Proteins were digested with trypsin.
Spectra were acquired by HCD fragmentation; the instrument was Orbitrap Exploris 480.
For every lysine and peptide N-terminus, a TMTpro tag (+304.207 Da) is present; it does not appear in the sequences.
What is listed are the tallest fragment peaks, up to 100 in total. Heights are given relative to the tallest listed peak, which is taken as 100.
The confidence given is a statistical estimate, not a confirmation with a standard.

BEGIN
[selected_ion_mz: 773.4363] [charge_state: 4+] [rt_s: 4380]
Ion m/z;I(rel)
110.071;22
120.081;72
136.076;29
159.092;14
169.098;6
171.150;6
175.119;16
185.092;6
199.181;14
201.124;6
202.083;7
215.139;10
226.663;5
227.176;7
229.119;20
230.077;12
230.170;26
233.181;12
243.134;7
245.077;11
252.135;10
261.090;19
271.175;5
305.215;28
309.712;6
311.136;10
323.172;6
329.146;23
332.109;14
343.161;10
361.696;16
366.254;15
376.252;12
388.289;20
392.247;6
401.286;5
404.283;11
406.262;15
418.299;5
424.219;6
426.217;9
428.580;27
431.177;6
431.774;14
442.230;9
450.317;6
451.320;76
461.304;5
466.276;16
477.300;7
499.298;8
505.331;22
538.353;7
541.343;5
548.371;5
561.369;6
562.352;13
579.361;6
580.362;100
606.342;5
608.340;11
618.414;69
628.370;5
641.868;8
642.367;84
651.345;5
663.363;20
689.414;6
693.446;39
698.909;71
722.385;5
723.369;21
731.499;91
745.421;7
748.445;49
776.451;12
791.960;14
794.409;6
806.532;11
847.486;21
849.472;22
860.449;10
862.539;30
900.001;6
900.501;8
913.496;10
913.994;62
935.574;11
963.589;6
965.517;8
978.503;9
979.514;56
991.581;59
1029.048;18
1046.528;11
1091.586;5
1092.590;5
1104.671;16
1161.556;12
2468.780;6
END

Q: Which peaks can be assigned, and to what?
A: 451.320 (y1), 580.362 (y2), 693.446 (y3), 806.532 (y4), 935.574 (y5), 376.252 (b1), 477.300 (b2), 608.340 (b3), 723.369 (b4), 794.409 (b5), 642.367 (b7^2+), 698.909 (b8^2+), 748.445 (b9^2+), 791.960 (b10^2+), 849.472 (b11^2+), 913.994 (b12^2+), 979.514 (b13^2+), 1029.048 (b14^2+), 562.352 (y2-H2O), 332.109 (int SDE), 431.177 (int VSDE), 561.369 (int AGK), 305.215 (whole tag)

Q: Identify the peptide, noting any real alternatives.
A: ATMDAGKLVSDEMVVELIEK
Match confidence: 99%

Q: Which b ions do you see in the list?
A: b1, b2, b3, b4, b5, b7, b8, b9, b10, b11, b12, b13 and b14.